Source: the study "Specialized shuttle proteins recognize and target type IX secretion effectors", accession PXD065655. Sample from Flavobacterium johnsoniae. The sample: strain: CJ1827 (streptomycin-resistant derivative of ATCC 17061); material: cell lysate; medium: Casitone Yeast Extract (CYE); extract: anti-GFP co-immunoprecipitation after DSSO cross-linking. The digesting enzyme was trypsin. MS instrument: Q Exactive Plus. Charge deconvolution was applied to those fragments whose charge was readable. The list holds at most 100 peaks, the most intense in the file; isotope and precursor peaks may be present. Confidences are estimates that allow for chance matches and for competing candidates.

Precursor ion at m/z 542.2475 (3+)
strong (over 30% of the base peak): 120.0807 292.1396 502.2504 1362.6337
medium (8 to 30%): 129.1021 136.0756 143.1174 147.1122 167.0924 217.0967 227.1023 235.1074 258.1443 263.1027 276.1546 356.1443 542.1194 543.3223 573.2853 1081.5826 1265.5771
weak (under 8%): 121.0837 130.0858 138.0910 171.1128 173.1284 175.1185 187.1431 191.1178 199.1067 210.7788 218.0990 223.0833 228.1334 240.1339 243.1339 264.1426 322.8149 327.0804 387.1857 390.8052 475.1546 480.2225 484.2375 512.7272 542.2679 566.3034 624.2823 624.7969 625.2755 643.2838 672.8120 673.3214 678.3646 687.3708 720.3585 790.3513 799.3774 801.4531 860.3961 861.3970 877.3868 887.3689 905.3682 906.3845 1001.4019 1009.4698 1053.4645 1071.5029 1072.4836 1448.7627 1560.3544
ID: FDPH(cam)TSYFAPEEK (high, 85%)
PTMs: carbamidomethylation on H4; Calculated mass: 1623.7205 Da; Precursor mass error: +0.1 ppm; Explained intensity: 70%; Observed mass: 1623.721 Da; Stretches of unproven order: F1-D2, T5-Y7, P10-E11
Labelled peaks: 120.0807 (imm F), 121.0837 (imm F isotope), 129.1021 (y1-H2O+), 130.0858 (y1-NH3+), 136.0756 (imm Y), 147.1122 (y1+), 199.1067 (int(PE-CO)), 227.1023 (int(PE)), 235.1074 (a2+), 258.1443 (y2-H2O+), 263.1027 (b2+), 264.1426 (int(PH(cam)-CO)), 276.1546 (y2+), 292.1396 (int(PH(cam))), 356.1443 (int(PEE)), 387.1857 (y3-H2O+), 480.2225 (int(PH(cam)TS)), 484.2375 (y4-H2O+), 502.2504 (y4+), 573.2853 (y5+), 624.2823 (y10-H2O++), 643.2838 (int(PH(cam)TSY)), 672.8120 (y11-H2O++), 720.3585 (y6+), 790.3513 (int(PH(cam)TSYF)), 877.3868 (a7+), 887.3689 (b7-H2O+), 905.3682 (b7+), 1071.5029 (y9+), 1265.5771 (y10+), 1362.6337 (y11+)